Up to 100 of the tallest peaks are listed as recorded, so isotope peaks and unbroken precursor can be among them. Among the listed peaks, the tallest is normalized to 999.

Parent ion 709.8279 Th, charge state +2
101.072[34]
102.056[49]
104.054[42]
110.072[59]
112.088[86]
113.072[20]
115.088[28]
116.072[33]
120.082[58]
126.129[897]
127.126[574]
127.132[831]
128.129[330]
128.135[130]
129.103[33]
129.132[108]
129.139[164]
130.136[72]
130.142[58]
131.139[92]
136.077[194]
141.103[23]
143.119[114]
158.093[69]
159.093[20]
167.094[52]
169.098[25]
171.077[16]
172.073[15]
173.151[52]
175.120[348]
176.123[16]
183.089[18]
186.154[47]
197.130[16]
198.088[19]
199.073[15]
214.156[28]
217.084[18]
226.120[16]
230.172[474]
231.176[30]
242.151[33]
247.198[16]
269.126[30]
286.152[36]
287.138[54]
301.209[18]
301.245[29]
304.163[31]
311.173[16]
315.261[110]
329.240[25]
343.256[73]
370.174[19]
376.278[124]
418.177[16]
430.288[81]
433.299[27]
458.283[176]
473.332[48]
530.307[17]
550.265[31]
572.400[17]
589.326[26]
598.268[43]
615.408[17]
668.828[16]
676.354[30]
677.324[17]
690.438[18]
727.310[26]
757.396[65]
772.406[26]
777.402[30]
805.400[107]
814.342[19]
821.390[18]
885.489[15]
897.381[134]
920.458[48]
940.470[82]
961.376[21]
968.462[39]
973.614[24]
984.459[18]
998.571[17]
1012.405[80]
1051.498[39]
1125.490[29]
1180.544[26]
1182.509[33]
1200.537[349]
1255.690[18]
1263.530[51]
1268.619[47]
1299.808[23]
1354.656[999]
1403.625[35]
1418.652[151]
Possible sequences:
1) (tmt)-IDM(ox)SEYMER: 0.99
Monoisotopic mass: 1417.6420 Da
Mass error: -0.6 ppm
Intensity explained: 64%
Backbone bonds with an ion: 8 of 8
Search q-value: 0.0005
Protein match: ATP-dependent Clp protease ATP-binding subunit (clpC2, Q0K1F3)
Taxon: Cupriavidus necator
Interpreted peaks: 102.056 -> E immonium, 104.054 -> M immonium, 112.088 -> R-NH3 immonium, 126.129 -> tag reporter, 127.126 -> tag reporter, 127.132 -> tag reporter, 128.129 -> tag reporter, 128.135 -> tag reporter, 129.132 -> tag reporter, 129.139 -> tag reporter, 130.136 -> tag reporter, 130.142 -> tag reporter, 131.139 -> tag reporter, 136.077 -> Y immonium, 158.093 -> y1-NH3+, 175.120 -> y1+, 176.123 -> y1+ isotope, 230.172 -> tag ion, 231.176 -> tag ion isotope, 286.152 -> y2-H2O+, 287.138 -> y2-NH3+, 304.163 -> y2+, 315.261 -> a1+, 343.256 -> b1+, 418.177 -> y3-NH3+, 430.288 -> a2+, 458.283 -> b2+, 598.268 -> y4+, 727.310 -> y5+, 757.396 -> b5-CH4SO+, 814.342 -> y6+, 821.390 -> b5+, 897.381 -> y7-CH4SO+, 920.458 -> b6-CH4SO+, 961.376 -> y7+, 984.459 -> b6+, 1012.405 -> y8-CH4SO+, 1051.498 -> b7-CH4SO+, 1180.544 -> b8-CH4SO+, 1418.652 -> p+

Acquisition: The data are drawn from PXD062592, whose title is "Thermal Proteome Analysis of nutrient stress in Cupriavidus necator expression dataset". Organism(s): Cupriavidus necator H16. Recorded for this sample: strain: H16; material: cells. Digestion of the proteins employed trypsin. Spectra from Q Exactive. Fragment m/z values are singly charged equivalents where a charge could be assigned, and as recorded otherwise.